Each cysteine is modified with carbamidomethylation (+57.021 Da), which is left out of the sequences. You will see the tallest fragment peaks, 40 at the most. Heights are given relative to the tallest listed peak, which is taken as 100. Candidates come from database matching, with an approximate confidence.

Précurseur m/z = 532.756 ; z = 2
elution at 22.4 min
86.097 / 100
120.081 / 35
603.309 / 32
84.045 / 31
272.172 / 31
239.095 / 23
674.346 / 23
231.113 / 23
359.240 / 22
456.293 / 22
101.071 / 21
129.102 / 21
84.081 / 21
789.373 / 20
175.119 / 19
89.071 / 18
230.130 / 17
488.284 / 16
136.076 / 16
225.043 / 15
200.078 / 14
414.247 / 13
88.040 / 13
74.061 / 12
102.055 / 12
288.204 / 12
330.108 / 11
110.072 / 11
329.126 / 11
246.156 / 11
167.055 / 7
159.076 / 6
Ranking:
* KM[Oxidation]ADEDALR [0.99]
Modifications: oxidation on M2; Elemental formula: C42H73N13O17S; Intensity explained: 43%; Cleavages seen: 5 of 8; Species: Homo sapiens; Observed mass: 1063.497 Da; Order not shown by the fragments: K1-M2, A3-D4, E5-D6
Labelled peaks:
  175.119 y1
  288.204 y2
  359.240 y3
  603.309 y5
  789.373 y7
  84.045 imm(E-H2O)
  84.081 imm(K-NH3)
  86.097 imm(L/I)
  88.040 imm(D)
  102.055 imm(E)

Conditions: Sample source (organism): Homo sapiens. Sample details: material: neutrophil extracellular trap proteins (nuclease-released); treatment: PMA (phorbol 12-myristate 13-acetate); dose: 50 nM; time: 4 h stimulation; medium: RPMI 1640 with 2% human AB serum. For digestion, trypsin was used. Which instrument? Q Exactive.